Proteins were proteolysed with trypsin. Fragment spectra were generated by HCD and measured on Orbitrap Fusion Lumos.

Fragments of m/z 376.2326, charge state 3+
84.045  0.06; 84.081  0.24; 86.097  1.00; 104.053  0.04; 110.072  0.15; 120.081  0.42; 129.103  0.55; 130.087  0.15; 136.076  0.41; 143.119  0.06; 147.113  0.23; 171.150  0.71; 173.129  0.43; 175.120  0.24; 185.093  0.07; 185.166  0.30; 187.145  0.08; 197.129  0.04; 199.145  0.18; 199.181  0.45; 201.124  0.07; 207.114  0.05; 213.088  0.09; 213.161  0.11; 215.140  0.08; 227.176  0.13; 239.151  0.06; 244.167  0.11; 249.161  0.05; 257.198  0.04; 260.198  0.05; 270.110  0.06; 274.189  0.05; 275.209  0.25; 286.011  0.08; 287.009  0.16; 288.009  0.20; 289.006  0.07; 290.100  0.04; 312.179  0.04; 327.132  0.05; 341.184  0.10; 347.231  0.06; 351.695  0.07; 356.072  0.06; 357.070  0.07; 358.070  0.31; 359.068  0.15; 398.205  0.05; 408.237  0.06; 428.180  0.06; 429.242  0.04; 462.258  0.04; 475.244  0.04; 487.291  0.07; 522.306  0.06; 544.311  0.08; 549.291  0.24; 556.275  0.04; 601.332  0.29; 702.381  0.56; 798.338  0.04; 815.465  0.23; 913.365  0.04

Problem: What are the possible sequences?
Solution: VVILTGGPDKK
Confidence: 0.99

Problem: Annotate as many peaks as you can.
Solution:
| m/z | ion |
|---|---|
| 147.113 | y(1) |
| 275.209 | y(2) |
| 487.291 | y(4) |
| 544.311 | y(5) |
| 601.332 | y(6) |
| 702.381 | y(7) |
| 351.695 | y(7)++ |
| 815.465 | y(8) |
| 408.237 | y(8)++ |
| 199.145 | b(2) |
| 129.103 | y(1)-H2O |
| 130.087 | y(1)-NH3 |
| 257.198 | y(2)-H2O |
| 171.150 | a(2) |
| 270.110 | internal-GPD |
| 327.132 | internal-GGPD |
| 341.184 | internal-PDK |
| 398.205 | internal-GPDK |
| 84.081 | imm(K-NH3) |
| 86.097 | imm(L/I) |

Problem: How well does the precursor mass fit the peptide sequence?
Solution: Computed m/z 376.2325, giving +0.2 ppm error.

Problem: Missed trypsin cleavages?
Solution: The enzyme failed to cut after K10, giving a count of 1.

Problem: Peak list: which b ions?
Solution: b2.

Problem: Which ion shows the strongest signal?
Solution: The peak at m/z 86.097 comes from imm(L/I), that is, the immonium ion of leucine or isoleucine.